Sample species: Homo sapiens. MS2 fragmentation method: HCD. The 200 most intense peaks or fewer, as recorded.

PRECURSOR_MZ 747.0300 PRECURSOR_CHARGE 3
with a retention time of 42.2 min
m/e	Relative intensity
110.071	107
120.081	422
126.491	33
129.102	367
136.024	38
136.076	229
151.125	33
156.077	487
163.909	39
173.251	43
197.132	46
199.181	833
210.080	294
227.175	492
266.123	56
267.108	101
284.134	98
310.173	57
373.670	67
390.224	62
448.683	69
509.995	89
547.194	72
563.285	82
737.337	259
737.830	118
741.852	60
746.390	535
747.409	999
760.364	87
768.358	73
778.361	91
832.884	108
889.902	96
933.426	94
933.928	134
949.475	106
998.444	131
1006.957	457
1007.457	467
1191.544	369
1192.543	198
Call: LLFSNESEKPTTNSYLMQH
Match confidence: firm, 99%
Other candidates: nothing close
Elemental formula: C98H151N25O33S
Calculated mass: 2238.0627 Da
Explained intensity: 59%
Bonds covered: 9 of 18
Protein: Protein phosphatase Slingshot homolog 1 (SSH1, Q8WYL5)
Species: Homo sapiens
Order not fixed by the main ion series: S7-K9, P10-N13, S14-M17
Marked peaks: 110.07 H immonium | 120.08 F immonium | 136.08 Y immonium | 156.08 y1 | 199.18 a2 | 227.18 b2 | 266.12 y2-H2O | 267.11 y2-NH3 | 284.13 y2 | 768.36 y13++ | 778.36 y6 | 832.88 y14++ | 889.90 y15++ | 933.43 y16++ | 933.93 y16++ isotope | 998.44 y17-NH3++ | 1006.96 y17++ | 1007.46 y17++ isotope | 1191.54 y10 | 1192.54 y10 isotope